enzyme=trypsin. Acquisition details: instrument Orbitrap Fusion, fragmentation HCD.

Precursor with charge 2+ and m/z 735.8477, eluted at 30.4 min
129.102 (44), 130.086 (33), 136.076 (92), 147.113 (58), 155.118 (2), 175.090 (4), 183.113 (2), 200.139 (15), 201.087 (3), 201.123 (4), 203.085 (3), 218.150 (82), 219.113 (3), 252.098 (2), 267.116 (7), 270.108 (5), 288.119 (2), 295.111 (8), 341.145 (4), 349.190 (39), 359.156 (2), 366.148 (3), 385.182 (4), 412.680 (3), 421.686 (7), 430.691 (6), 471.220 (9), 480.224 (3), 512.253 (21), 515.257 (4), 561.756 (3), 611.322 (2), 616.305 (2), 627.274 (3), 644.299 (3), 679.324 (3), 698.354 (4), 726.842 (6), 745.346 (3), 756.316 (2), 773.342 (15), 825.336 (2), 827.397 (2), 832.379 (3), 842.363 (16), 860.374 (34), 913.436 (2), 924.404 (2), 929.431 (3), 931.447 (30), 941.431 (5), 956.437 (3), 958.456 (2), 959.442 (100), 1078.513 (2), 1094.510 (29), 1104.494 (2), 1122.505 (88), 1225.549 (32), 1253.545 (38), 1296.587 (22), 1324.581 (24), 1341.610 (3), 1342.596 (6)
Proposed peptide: [+42.0106]-ASSAREESVYMAK (99%)
Modifications: acetylation on the N-terminus
Formula: C61H99N17O23S
Mass error: -0.8 ppm
Share of listed intensity explained: 96%
Order not fixed by the main ion series: none
Ion assignments: 129.10 = y1-H2O, 130.09 = y1-NH3, 136.08 = immonium Y, 147.11 = y1, 175.09 = int MA-CO, 200.14 = y2-H2O, 201.09 = b2, 201.12 = y2-NH3, 203.09 = int MA, 218.15 = y2, 267.12 = int YM-CO, 270.11 = b3-H2O, 288.12 = b3, 295.11 = int YM, 341.15 = b4-H2O, 349.19 = y3, 359.16 = b4, 366.15 = int YMA, 421.69 = b8-H2O^2, 430.69 = b8^2, 471.22 = b9-H2O^2, 480.22 = b9^2, 512.25 = y4, 515.26 = b5, 561.76 = b10^2, 611.32 = y5, 616.31 = a6, 627.27 = b11^2, 644.30 = b6, 679.32 = y12^2, 698.35 = y6, 726.84 = p-H2O^2, 745.35 = a7, 756.32 = b7-NH3, 773.34 = b7, 827.40 = y7, 832.38 = a8, 842.36 = b8-H2O, 860.37 = b8, 931.45 = a9, 941.43 = b9-H2O, 956.44 = y8, 959.44 = b9, 1094.51 = a10, 1104.49 = b10-H2O, 1122.51 = b10, 1225.55 = a11, 1253.55 = b11, 1296.59 = a12, 1324.58 = b12